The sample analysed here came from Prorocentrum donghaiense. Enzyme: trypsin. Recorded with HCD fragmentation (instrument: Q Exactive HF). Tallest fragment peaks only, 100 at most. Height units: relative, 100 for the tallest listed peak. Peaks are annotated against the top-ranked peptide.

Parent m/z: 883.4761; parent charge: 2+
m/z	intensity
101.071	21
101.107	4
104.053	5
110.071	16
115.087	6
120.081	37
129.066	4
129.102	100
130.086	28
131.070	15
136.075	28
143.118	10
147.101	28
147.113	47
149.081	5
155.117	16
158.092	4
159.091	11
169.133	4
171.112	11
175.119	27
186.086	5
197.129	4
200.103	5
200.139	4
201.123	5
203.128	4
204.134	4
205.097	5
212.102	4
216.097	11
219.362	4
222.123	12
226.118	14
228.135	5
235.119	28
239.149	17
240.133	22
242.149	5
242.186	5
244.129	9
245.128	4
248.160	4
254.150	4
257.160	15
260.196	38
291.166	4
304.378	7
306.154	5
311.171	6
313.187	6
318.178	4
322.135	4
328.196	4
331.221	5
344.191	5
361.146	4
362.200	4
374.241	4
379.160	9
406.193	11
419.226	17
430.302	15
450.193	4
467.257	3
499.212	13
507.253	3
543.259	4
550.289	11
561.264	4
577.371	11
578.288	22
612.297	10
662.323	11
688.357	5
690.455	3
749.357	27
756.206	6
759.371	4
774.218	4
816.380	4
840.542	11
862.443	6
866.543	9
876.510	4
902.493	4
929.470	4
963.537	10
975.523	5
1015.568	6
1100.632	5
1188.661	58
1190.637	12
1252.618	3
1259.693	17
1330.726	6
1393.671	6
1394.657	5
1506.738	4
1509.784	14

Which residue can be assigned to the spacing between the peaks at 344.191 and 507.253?
Subtraction gives 163.062, which matches the residue mass of tyrosine (Y) (163.063).

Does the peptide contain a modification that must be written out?
Nope.

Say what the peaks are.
{"y1-H2O": 129.10, "y11": 1188.66, "y1": 147.11, "y2": 260.20, "imm(F)": 120.08, "y1-NH3": 130.09, "imm(Y)": 136.08, "b5": 578.29, "b2-NH3": 240.13, "imm(Q)": 101.07, "b2-H2O": 239.15, "y12": 1259.69, "b2": 257.16, "y4": 430.30, "y14": 1509.78, "internal-PQSGE": 499.21, "y5": 577.37, "y9": 963.54, "internal-PQSGEI": 612.30, "internal-QSY": 379.16, "b13": 1393.67, "b3": 344.19, "y2-H2O": 242.19, "b14": 1506.74, "internal-IFG": 318.18, "internal-QSYA": 450.19, "a1": 101.11, "b5-NH3": 561.26, "internal-QSY-H2O": 361.15, "y8": 876.51, "internal-SYA": 322.14, "b4": 507.25, "y6": 690.46}

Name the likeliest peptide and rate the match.
KQSYAPQSGEIFGILK (99%)

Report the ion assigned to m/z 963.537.
The peak at m/z 963.537 comes from y9, that is, the last 9 residues (SGEIFGILK), charge 1+.